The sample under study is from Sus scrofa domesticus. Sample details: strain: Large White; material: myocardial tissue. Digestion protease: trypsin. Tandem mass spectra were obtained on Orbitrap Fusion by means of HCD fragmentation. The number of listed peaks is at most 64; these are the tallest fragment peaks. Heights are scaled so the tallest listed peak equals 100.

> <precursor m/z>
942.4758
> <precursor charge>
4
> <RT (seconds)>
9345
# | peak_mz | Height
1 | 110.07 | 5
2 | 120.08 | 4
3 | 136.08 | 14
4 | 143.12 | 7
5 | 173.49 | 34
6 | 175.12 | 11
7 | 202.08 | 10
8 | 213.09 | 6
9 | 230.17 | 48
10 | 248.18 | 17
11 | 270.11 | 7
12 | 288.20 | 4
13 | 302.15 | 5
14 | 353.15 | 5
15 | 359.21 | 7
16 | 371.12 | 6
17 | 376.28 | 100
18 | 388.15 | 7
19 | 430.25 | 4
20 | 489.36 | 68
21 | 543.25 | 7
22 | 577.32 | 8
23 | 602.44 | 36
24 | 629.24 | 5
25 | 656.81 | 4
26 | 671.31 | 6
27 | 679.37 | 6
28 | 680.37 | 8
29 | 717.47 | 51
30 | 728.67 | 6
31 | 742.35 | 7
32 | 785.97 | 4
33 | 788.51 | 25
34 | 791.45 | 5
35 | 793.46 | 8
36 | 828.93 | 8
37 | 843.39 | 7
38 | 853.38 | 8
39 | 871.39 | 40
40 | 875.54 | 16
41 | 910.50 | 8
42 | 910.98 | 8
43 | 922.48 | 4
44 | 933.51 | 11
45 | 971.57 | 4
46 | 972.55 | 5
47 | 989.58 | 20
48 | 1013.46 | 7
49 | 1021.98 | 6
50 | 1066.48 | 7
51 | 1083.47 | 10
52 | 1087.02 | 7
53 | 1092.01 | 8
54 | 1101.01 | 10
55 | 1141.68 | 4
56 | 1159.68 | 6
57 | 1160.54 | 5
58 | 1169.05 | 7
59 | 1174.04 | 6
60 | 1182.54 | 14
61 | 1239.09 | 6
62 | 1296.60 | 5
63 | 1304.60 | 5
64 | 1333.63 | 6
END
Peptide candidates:
* QREEQAEPDGTEEADK[TMT6plex]SAYLMGLNSADLLK[TMT6plex] | 99%
Monoisotopic mass: 3765.8773 Da
Intensity explained: 72%
Backbone bonds with an ion: 17 of 29
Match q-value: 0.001
Observed mass: 3765.874 Da
Order taken from the database: Q1-E4, P8-D9, G10-K16, S17-A18, G22-L23
Peak identities:
* 136.08 = Imm-Y
* 202.08 = int NS
* 213.09 = int PD
* 230.17 = intact tag
* 270.11 = int PDG
* 302.15 = int LMG
* 376.28 = y(1)
* 388.15 = int NSAD
* 489.36 = y(2)
* 543.25 = b(4)
* 602.44 = y(3)
* 629.24 = int PDGTEE
* 671.31 = b(5)
* 717.47 = y(4)
* 742.35 = b(6)
* 788.51 = y(5)
* 843.39 = a(7)
* 853.38 = b(7)-H2O
* 871.39 = b(7)
* 875.54 = y(6)
* 971.57 = y(7)-H2O
* 972.55 = y(7)-NH3
* 989.58 = y(7)
* 1013.46 = b(16)-NH3²⁺
* 1021.98 = b(16)²⁺
* 1083.47 = b(9)
* 1092.01 = b(18)-H2O²⁺
* 1101.01 = b(18)²⁺
* 1141.68 = y(9)-H2O
* 1159.68 = y(9)
* 1174.04 = b(19)-NH3²⁺
* 1182.54 = b(19)²⁺
* 1239.09 = b(20)²⁺
* 1304.60 = b(21)²⁺